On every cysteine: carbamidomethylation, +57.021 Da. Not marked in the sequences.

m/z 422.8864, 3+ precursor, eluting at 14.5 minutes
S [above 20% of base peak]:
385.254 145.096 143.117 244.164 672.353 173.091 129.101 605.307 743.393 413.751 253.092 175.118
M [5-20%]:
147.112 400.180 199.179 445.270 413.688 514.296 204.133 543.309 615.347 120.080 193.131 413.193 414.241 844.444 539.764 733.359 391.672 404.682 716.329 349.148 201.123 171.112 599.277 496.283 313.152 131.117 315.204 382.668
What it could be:
* GIDHTQTEPIR (confidence 0.99)
Chemical formula: C53H87N17O19 | Precursor error: +0.8 ppm | Share of listed intensity explained: 38% | Precursor neutral mass: 1265.637 Da
Labelled peaks:
* 143.12 = a(2)
* 171.11 = b(2)
* 175.12 = y(1)
* 193.13 = y(3)++
* 385.25 = y(3)
* 496.28 = y(4)-H2O
* 514.30 = y(4)
* 539.76 = y(9)-H2O++
* 605.31 = y(10)++
* 615.35 = y(5)
* 743.39 = y(6)
* 844.44 = y(7)

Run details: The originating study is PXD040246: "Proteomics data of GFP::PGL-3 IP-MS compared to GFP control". Sampled organism(s): Caenorhabditis elegans. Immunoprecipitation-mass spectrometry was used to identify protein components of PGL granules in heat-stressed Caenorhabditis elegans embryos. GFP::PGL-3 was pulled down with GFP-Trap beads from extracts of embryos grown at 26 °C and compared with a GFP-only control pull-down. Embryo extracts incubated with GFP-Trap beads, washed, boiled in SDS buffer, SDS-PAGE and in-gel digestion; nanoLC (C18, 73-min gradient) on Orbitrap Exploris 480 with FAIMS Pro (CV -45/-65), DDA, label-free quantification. Sample conditions: material: embryos; treatment: heat stress (26 °C); extract: GFP-Trap immunoprecipitation. For digestion, trypsin was used. The measurements used Orbitrap Exploris 480 as the mass spectrometer and HCD for fragmentation.